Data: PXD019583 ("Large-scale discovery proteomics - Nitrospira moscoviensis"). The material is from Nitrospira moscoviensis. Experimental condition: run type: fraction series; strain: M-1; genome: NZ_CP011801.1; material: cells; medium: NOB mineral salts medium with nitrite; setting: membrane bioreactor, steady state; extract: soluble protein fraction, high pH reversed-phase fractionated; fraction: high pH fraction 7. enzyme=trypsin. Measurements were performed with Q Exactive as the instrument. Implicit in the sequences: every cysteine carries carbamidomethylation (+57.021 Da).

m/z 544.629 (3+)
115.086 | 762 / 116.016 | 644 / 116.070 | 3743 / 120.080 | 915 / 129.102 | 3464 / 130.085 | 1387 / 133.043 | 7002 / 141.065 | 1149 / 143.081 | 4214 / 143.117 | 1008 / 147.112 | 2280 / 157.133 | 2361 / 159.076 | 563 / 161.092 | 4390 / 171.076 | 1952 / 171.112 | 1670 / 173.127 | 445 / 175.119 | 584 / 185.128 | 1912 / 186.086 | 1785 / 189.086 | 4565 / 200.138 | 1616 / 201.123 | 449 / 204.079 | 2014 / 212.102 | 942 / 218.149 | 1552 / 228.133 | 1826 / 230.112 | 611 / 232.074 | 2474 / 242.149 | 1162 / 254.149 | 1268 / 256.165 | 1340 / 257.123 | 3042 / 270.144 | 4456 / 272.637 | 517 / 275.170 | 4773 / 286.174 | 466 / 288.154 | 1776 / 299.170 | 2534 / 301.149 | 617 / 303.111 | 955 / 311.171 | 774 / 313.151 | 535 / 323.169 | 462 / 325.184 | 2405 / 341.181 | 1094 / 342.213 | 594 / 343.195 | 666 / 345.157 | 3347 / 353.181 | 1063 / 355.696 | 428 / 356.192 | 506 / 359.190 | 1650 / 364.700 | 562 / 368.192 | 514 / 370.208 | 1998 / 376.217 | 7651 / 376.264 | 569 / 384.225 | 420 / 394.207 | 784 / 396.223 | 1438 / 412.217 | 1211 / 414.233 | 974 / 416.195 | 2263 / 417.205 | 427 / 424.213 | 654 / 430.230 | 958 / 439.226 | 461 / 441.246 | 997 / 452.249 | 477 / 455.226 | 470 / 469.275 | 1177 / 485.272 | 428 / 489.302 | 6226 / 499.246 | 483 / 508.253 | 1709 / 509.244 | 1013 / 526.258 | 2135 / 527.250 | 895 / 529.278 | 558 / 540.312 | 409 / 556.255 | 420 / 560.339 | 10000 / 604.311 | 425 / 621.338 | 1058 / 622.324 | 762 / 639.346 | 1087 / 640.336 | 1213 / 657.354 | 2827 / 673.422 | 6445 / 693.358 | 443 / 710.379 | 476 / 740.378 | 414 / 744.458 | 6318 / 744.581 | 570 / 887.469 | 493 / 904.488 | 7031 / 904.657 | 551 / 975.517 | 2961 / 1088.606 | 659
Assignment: STVAANLACALALTGAK
Estimated probability: 99%
PTMs: only the fixed ones; Calculated mass: 1630.8712 Da; Cleavages seen: 15 of 16; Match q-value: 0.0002; Protein match: Iron-sulfur cluster carrier protein (mrp, A0A0K2GD16); Position in protein: 38-54; Taxon: Nitrospira moscoviensis; Order taken from the database: S1-T2
Fragment assignments: {"147.11": "y1", "218.15": "y2", "275.17": "y3", "376.22": "y4", "489.30": "y5", "560.34": "y6", "673.42": "y7", "744.46": "y8", "904.49": "y9", "975.52": "y10", "1088.61": "y11", "189.09": "b2", "288.15": "b3", "359.19": "b4", "430.23": "b5", "657.35": "b7", "129.10": "y1-H2O", "130.09": "y1-NH3", "200.14": "y2-H2O", "201.12": "y2-NH3", "887.47": "y9-NH3", "171.08": "b2-H2O", "270.14": "b3-H2O", "341.18": "b4-H2O", "412.22": "b5-H2O", "526.26": "b6-H2O", "639.35": "b7-H2O", "710.38": "b8-H2O", "161.09": "a2", "115.09": "internal AA-CO", "141.07": "internal TG-H2O", "143.08": "internal AA", "143.12": "internal VA-CO", "157.13": "internal LA-CO", "159.08": "internal TG", "171.11": "internal VA", "185.13": "internal LA", "186.09": "internal AN", "204.08": "internal AC-CO", "212.10": "internal TGA-H2O", "228.13": "internal NL", "230.11": "internal TGA", "232.07": "internal AC", "242.15": "internal VAA", "256.17": "internal ALA", "257.12": "internal AAN", "286.17": "internal ALT", "299.17": "internal ANL", "303.11": "internal ACA", "343.20": "internal TVAA", "345.16": "internal LAC", "356.19": "internal VAAN", "370.21": "internal AANL", "416.20": "internal LACA", "133.04": "imm C(cam)"}